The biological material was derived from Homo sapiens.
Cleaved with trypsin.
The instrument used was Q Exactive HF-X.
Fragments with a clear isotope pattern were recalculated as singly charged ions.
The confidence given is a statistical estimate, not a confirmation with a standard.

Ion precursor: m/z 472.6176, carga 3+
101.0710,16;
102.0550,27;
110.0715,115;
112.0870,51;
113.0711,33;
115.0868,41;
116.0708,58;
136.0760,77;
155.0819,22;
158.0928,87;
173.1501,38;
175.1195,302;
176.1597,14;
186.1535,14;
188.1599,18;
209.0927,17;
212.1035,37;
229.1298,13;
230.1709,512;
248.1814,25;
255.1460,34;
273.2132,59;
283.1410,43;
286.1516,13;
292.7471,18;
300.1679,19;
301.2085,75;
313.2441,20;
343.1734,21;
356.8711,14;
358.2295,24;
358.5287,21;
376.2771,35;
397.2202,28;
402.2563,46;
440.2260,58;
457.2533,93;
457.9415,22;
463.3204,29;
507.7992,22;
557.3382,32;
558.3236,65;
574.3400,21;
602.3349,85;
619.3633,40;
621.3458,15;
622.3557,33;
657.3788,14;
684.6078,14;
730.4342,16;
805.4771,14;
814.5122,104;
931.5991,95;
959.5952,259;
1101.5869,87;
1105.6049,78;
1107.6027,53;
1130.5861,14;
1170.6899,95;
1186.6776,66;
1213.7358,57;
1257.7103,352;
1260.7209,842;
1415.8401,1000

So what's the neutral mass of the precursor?
Mass (neutral) 1414.831 Da, computed as (m/z − 1.00728) × 3.

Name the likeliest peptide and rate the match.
{"(tmt)-ATAEK(tmt)PGGAR": "99%"}

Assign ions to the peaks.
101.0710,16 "?";
102.0550,27 "imm. E";
110.0715,115 "?";
112.0870,51 "imm. R-NH3";
113.0711,33 "?";
115.0868,41 "?";
116.0708,58 "?";
136.0760,77 "?";
155.0819,22 "?";
158.0928,87 "y1-NH3";
173.1501,38 "?";
175.1195,302 "y1";
176.1597,14 "?";
186.1535,14 "?";
188.1599,18 "?";
209.0927,17 "?";
212.1035,37 "internal PGG";
229.1298,13 "y5^2+";
230.1709,512 "intact tag";
248.1814,25 "?";
255.1460,34 "?";
273.2132,59 "a1";
283.1410,43 "internal PGGA";
286.1516,13 "y3-NH3";
292.7471,18 "?";
300.1679,19 "?";
301.2085,75 "b1";
313.2441,20 "?";
343.1734,21 "y4-NH3";
356.8711,14 "?";
358.2295,24 "?";
358.5287,21 "?";
376.2771,35 "?";
397.2202,28 "?";
402.2563,46 "b2";
440.2260,58 "y5-NH3";
457.2533,93 "y5";
457.9415,22 "?";
463.3204,29 "?";
507.7992,22 "y8^2+";
557.3382,32 "b7^2+";
558.3236,65 "y9^2+";
574.3400,21 "a4";
602.3349,85 "b4";
619.3633,40 "?";
621.3458,15 "?";
622.3557,33 "?";
657.3788,14 "?";
684.6078,14 "?";
730.4342,16 "?";
805.4771,14 "?";
814.5122,104 "y6";
931.5991,95 "a5";
959.5952,259 "b5";
1101.5869,87 "?";
1105.6049,78 "?";
1107.6027,53 "?";
1130.5861,14 "?";
1170.6899,95 "b8";
1186.6776,66 "?";
1213.7358,57 "?";
1257.7103,352 "?";
1260.7209,842 "?";
1415.8401,1000 "precursor"

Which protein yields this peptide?
SH3 and multiple ankyrin repeat domains protein 2 (SHANK2, Q9UPX8), residues 39 to 48.

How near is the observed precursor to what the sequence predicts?
That is an error of +0.8 ppm, since the calculated m/z is 472.6172.

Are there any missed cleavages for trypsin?
The peptide contains none.

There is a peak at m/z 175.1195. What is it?
The ion y1 accounts for m/z 175.1195: the last residue (R), charge 1+.